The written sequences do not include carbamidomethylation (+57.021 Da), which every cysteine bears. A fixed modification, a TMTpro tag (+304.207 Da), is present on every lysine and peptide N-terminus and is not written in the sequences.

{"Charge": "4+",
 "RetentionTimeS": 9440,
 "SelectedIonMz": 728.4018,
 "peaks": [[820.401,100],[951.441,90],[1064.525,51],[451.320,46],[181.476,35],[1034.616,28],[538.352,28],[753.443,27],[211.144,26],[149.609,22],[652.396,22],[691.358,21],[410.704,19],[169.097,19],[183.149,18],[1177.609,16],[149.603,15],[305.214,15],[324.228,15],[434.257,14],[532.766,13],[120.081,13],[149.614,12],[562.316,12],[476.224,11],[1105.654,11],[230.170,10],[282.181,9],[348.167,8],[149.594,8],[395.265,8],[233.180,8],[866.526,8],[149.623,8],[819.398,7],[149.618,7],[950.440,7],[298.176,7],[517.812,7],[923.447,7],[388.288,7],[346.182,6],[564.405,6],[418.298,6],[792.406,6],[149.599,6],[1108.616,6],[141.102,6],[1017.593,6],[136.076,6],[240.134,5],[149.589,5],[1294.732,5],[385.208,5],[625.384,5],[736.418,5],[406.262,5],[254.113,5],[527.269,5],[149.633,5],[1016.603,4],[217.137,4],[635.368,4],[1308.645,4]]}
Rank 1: EQEEMLLMSSPLIAPAITNSK [99%]
Precursor error: +1.4 ppm
Bond coverage: 15 of 20
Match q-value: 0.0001
Observed mass: 2909.578 Da
Order not shown by the fragments: S9-I13, P15-A16
Fragment annotation:
m/z 451.32: y1
m/z 538.35: y2
m/z 652.40: y3
m/z 753.44: y4
m/z 866.53: y5
m/z 1034.62: y7
m/z 517.81: y7++
m/z 1105.65: y8
m/z 434.26: b1
m/z 562.32: b2
m/z 691.36: b3
m/z 820.40: b4
m/z 951.44: b5
m/z 1064.53: b6
m/z 1177.61: b7
m/z 1308.65: b8
m/z 635.37: y3-NH3
m/z 736.42: y4-NH3
m/z 1016.60: y7-H2O
m/z 1017.59: y7-NH3
m/z 406.26: a1
m/z 792.41: a4
m/z 923.45: a5
m/z 141.10: int. AP-CO
m/z 169.10: int. AP
m/z 183.15: int. PL-CO
m/z 211.14: int. PL
m/z 240.13: int. APA
m/z 282.18: int. IAP
m/z 298.18: int. SPL
m/z 324.23: int. PLI
m/z 385.21: int. SSPL
m/z 395.27: int. PLIA
m/z 305.21: intact tag

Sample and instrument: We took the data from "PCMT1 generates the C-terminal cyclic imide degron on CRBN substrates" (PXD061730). Organisms in this study: Homo sapiens and Mus musculus. Enzyme: trypsin. Measured on Orbitrap Eclipse (HCD).